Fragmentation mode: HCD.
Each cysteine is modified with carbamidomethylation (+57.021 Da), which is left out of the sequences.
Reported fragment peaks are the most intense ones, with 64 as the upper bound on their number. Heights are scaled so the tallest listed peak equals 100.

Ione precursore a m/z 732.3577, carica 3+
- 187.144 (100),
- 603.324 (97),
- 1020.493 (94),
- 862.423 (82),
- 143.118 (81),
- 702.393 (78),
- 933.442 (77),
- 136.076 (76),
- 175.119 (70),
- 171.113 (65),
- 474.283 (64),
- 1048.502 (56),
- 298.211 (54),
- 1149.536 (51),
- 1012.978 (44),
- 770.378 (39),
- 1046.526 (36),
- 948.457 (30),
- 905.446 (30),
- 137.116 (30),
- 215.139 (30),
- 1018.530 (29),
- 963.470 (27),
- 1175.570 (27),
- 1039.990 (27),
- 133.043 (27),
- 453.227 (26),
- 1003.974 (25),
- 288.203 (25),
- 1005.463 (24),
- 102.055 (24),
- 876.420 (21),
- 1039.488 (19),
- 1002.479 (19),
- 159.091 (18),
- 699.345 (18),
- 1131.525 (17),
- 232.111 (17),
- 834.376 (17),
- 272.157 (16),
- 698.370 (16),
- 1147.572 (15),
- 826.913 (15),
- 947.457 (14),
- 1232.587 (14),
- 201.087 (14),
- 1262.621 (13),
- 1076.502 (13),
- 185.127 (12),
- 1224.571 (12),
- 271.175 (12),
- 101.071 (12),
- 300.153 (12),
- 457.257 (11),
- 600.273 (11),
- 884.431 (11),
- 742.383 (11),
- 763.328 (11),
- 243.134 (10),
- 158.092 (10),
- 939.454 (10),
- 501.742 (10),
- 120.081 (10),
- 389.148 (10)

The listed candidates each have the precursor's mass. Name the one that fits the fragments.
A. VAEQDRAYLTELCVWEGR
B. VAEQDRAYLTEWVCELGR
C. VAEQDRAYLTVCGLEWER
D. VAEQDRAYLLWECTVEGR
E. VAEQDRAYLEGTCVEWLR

E. Matches among the b and y ions: 15 for A, 15 for B, 15 for C, 14 for D and 23 for E.

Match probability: 0.99
Explained peaks:
y1	175.119
y2	288.203
y3	474.283
y4	603.324
y5	702.393
y6	862.423
y7	963.470
y8	1020.493
y9	1149.536
y10	1262.621
y13^2	826.913
y14^2	884.431
y15^2	948.457
y16^2	1012.978
y17^2	1048.502
b2	171.113
b3	300.153
b6	699.345
b7	770.378
b8	933.442
b9	1046.526
b10	1175.570
b11	1232.587
y1-17	158.092
y2-17	271.175
y3-17	457.257
y8-18	1002.479
y8-18^2	501.742
y9-18	1131.525
y15-18^2	939.454
y16-18^2	1003.974
y17-18^2	1039.488
y17-17^2	1039.990
a2	143.118
a7	742.383
a8	905.446
a9	1018.530
a10	1147.572
internal-AE	201.087
internal-LE-28	215.139
internal-LE	243.134
internal-CVE	389.148
imm. Q	101.071
imm. E	102.055
imm. C(cam)	133.043
imm. Y	136.076
imm. W	159.091